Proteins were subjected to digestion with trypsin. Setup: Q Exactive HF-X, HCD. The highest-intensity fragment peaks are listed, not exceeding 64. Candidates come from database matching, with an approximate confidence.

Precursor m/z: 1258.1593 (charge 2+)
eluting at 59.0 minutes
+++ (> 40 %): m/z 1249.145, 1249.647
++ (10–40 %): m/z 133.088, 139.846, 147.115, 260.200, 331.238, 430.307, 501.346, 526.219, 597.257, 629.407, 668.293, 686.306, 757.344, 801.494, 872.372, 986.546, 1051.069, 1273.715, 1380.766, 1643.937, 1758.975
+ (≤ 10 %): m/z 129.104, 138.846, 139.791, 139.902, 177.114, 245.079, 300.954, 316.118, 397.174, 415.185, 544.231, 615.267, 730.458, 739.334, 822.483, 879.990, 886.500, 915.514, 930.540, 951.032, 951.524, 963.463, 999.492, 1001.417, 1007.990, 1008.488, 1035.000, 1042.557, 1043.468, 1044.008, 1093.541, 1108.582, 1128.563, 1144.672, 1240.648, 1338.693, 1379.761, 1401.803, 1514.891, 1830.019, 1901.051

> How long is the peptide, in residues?
Its length is 25 residues.

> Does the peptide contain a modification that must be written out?
Yes. On the peptide: deamidation on N9.

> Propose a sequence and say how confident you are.
EGLDEAAAN[+0.9840]ELKETLEATGAAVALK
Estimated probability: 0.99

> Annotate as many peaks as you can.
129.104 y1-H2O+; 147.115 y1+; 245.079 internal DE; 260.200 y2+; 316.118 internal DEA; 331.238 y3+; 397.174 b4-H2O+; 415.185 b4+; 430.307 y4+; 501.346 y5+; 526.219 b5-H2O+; 544.231 b5+; 597.257 b6-H2O+; 615.267 b6+; 629.407 y7+; 668.293 b7-H2O+; 686.306 b7+; 730.458 y8+; 739.334 b8-H2O+; 757.344 b8+; 801.494 y9+; 822.483 y16++; 872.372 b9+; 879.990 y17++; 915.514 y18++; 930.540 y10+; 951.032 y19++; 963.463 b19-H2O++; 986.546 y20++; 1001.417 b10+; 1007.990 b20++; 1008.488 b20++ iso1; 1035.000 b21-NH3++; 1042.557 y21-NH3++; 1051.069 y21++; 1108.582 y22++; 1128.563 b23++; 1144.672 y12+; 1249.145 precursor-H2O++; 1249.647 precursor-NH3++; 1273.715 y13+; 1401.803 y14+; 1514.891 y15+; 1643.937 y16+; 1758.975 y17+; 1830.019 y18+; 1901.051 y19+

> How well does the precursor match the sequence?
Calc. m/z 1258.1423, error +13.5 ppm.

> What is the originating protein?
Large ribosomal subunit protein bL12 (rplL, A0AB35G103, Leuconostoc gelidum), residues 97 to 121.

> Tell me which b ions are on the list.
b4, b5, b6, b7, b8, b9, b10, b20 and b23.